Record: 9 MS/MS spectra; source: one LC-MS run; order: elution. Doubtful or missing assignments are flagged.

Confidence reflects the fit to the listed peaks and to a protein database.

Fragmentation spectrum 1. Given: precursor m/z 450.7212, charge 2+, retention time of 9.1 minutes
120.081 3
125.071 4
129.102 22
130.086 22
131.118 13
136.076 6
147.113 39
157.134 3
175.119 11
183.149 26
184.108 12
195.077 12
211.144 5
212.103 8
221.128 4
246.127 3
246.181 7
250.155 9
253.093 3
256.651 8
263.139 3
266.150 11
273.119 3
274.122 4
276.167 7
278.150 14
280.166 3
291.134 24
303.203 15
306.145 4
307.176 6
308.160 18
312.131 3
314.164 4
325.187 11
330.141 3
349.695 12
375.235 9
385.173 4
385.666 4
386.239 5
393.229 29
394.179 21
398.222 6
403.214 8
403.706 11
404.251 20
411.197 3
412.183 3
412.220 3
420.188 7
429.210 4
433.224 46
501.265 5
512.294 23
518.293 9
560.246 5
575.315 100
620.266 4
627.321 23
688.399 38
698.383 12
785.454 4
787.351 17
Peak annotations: 175.119 = y1; 246.127 = a2; 256.651 = y4 2+; 274.122 = b2; 276.167 = y2; 314.164 = y5 2+; 375.235 = y3; 385.173 = y6-H2O 2+; 385.666 = y6-NH3 2+; 394.179 = y6 2+; 512.294 = y4; 627.321 = y5; 787.351 = y6
Sequence: LC[Carbamidomethyl]DHVTR
Estimated probability: 0.99
Backbone bonds with an ion: 6 of 6 | Measured neutral mass: 899.428 Da | Order not shown by the fragments: none

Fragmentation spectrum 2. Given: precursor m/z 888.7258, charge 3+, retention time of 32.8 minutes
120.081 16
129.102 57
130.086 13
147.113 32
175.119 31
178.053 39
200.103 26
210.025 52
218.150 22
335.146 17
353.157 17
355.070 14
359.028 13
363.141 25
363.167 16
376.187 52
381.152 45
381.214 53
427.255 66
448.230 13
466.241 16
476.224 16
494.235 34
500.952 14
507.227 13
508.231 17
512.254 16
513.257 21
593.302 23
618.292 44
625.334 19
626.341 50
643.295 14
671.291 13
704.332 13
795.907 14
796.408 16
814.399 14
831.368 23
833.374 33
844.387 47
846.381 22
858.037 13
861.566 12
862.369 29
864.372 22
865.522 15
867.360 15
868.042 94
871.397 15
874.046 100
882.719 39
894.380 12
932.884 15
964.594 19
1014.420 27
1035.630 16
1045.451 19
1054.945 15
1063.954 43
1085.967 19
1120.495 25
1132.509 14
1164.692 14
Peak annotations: 175.119 = y1; 353.157 = a4; 363.141 = b4-H2O; 381.152 = b4; 466.241 = a5; 476.224 = b5-H2O; 494.235 = b5; 593.302 = b6; 704.332 = y6; 833.374 = y7; 882.719 = precursor-H2O 3+; 1045.451 = y9; 1085.967 = y19 2+
Sequence: EGGHIVYDQLPTPSSPDESENQAR, carrying a potassium ion in place of a proton (+37.956 Da) at an undetermined site
Estimated probability: 0.40
Measured neutral mass: 2663.156 Da

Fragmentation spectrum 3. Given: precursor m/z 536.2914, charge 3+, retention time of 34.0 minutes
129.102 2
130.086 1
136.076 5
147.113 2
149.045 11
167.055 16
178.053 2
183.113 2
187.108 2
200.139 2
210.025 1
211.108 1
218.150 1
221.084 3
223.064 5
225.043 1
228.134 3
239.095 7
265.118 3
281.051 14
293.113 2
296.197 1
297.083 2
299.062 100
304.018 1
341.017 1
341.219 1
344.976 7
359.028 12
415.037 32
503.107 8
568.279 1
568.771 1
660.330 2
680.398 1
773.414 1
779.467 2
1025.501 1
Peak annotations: 129.102 = y1-H2O; 130.086 = y1-NH3; 147.113 = y1; 200.139 = a2; 211.108 = b2-NH3; 218.150 = y2; 228.134 = b2; 341.219 = b3; 568.279 = y11-H2O 2+; 568.771 = y11-NH3 2+; 660.330 = y7; 773.414 = y8; 1025.501 = y10
Sequence: LNLLQN[Deamidated]HLGNDGVAK
Estimated probability: 0.85
Backbone bonds with an ion: 7 of 14 | Measured neutral mass: 1605.852 Da | Order not shown by the fragments: L1-N2, L4-Q5, N6-H7, G9-V13

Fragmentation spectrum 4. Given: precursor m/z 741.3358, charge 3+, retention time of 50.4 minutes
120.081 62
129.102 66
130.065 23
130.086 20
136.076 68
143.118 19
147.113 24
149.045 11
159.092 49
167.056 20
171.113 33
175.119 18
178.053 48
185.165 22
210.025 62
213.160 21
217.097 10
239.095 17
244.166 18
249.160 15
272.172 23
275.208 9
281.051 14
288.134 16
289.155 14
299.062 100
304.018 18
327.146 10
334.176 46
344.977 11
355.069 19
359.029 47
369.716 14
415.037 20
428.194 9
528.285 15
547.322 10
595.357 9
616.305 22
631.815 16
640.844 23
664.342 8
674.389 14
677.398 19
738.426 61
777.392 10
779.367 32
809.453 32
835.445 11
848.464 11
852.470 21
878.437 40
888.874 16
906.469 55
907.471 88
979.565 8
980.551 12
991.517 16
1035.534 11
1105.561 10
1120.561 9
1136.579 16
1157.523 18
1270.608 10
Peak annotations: 136.076 = Y immonium; 143.118 = a2; 171.113 = b2; 175.119 = y1; 272.172 = y2; 334.176 = b3; 369.716 = y6 2+; 528.285 = y4; 738.426 = y6; 835.445 = y7-NH3; 852.470 = y7
Sequence: VAYIPDEMAAQQNPLQQPR with an iron(III) ion in place of three protons (+52.911 Da) (unlocalised)
Estimated probability: 0.40
Measured neutral mass: 2220.986 Da

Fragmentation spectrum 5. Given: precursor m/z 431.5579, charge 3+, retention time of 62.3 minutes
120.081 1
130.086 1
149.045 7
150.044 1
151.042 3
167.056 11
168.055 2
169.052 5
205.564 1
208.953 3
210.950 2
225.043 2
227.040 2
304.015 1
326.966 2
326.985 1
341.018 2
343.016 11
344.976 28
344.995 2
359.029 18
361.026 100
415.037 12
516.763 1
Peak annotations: no ion series assigned
Sequence: unidentified
Measured neutral mass: 1291.652 Da

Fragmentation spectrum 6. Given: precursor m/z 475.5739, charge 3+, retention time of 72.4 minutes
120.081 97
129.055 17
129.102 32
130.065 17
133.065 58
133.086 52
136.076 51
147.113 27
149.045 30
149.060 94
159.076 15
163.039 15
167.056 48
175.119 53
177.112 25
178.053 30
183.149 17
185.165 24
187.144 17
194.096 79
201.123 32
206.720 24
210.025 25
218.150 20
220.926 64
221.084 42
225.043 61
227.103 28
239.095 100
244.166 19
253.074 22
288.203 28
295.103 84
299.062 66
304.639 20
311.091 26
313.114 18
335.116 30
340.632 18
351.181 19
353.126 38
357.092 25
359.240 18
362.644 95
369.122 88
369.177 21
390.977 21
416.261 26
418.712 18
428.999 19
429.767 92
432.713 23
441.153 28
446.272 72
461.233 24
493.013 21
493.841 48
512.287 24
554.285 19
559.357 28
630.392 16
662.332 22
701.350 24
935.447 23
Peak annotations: 159.076 = b2; 175.119 = y1; 288.203 = y2; 359.240 = y3; 446.272 = y4; 559.357 = y5; 630.392 = y6; 662.332 = y13 2+
Sequence: TGEAIVDAALSALR + a calcium ion in place of two protons (+37.947 Da) (site open)
Estimated probability: 0.40
Measured neutral mass: 1423.700 Da

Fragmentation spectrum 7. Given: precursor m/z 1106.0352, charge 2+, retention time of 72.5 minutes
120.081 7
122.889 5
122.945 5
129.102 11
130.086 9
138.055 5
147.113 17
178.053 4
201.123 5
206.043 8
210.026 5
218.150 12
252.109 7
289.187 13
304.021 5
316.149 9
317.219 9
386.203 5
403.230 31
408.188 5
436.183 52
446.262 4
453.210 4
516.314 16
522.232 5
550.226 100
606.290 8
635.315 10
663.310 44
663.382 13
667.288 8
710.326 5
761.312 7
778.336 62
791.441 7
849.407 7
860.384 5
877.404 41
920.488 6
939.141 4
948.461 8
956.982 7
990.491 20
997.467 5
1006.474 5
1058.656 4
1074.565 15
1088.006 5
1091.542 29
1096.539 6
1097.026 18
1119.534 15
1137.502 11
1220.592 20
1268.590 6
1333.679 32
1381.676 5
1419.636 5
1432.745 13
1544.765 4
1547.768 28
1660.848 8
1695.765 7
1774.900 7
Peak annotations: 129.102 = y1-H2O; 130.086 = y1-NH3; 147.113 = y1; 201.123 = b2; 316.149 = b3; 317.219 = y3; 446.262 = y4; 606.290 = y5; 948.461 = y19 2+; 997.467 = y20-NH3 2+; 1074.565 = y11; 1097.026 = precursor-H2O 2+; 1137.502 = b11; 1268.590 = y13; 1381.676 = y14
Sequence: SLDLTDNALGDGGVAALC[Carbamidomethyl]EGLK with a sodium ion in place of a proton (+21.982 Da) (unlocalised)
Estimated probability: 0.40
Measured neutral mass: 2210.056 Da

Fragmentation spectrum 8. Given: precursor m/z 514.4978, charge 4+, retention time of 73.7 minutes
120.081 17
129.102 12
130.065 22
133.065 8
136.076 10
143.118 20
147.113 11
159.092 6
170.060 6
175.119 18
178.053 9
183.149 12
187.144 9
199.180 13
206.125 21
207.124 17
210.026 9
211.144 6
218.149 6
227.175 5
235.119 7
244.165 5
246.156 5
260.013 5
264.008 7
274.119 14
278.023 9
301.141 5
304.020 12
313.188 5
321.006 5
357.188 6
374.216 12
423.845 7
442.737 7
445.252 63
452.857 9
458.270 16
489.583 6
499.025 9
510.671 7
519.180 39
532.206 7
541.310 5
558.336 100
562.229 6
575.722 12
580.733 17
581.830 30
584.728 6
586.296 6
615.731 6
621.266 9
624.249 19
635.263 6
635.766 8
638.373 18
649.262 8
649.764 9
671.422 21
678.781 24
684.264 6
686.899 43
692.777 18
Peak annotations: 159.092 = W immonium; 175.119 = y1; 246.156 = y2; 274.119 = a2; 313.188 = LAQ internal; 357.188 = y3-NH3; 374.216 = y3; 445.252 = y4; 541.310 = y5-NH3; 558.336 = y5; 586.296 = y10 2+; 671.422 = y6; 684.264 = b11-NH3 2+; 692.777 = b11 2+
Sequence: DWPELQDDIPHILAQAR, carrying a calcium ion in place of two protons (+37.947 Da) at an undetermined site
Estimated probability: 0.40
Measured neutral mass: 2053.962 Da

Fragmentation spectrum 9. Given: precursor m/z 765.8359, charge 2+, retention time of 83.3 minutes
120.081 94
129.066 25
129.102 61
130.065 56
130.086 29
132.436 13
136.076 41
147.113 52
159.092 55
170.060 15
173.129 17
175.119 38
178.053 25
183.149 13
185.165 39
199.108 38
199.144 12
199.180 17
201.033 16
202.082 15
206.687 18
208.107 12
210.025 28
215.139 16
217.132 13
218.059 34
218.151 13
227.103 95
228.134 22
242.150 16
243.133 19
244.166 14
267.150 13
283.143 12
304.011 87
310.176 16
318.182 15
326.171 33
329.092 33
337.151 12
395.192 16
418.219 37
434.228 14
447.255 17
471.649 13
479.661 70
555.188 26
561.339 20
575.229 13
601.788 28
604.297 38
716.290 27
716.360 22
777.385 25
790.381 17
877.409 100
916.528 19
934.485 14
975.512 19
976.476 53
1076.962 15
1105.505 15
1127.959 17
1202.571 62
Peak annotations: 159.092 = W immonium; 175.119 = y1; 201.033 = b2; 326.171 = PEV internal; 329.092 = b3; 418.219 = y3; 555.188 = b5; 601.788 = y9 2+; 604.297 = y4; 790.381 = y5; 877.409 = y6; 976.476 = y7; 1202.571 = y9
Sequence: C[Pyro-carbamidomethyl]GQPEVSWWGWR
Estimated probability: 0.75
Measured neutral mass: 1529.657 Da

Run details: The biological source of the sample is Homo sapiens. Single oocytes lysed in RapiGest, reduced with DTT, alkylated with iodoacetamide, digested with trypsin, desalted on StageTips; label-free LC-MS/MS on a Q Exactive HF. The sample: material: oocyte (single cell); time: germinal vesicle stage; treatment: none (immature). The enzyme used for digestion was trypsin. Tandem mass spectra were obtained on Q Exactive HF by means of HCD fragmentation.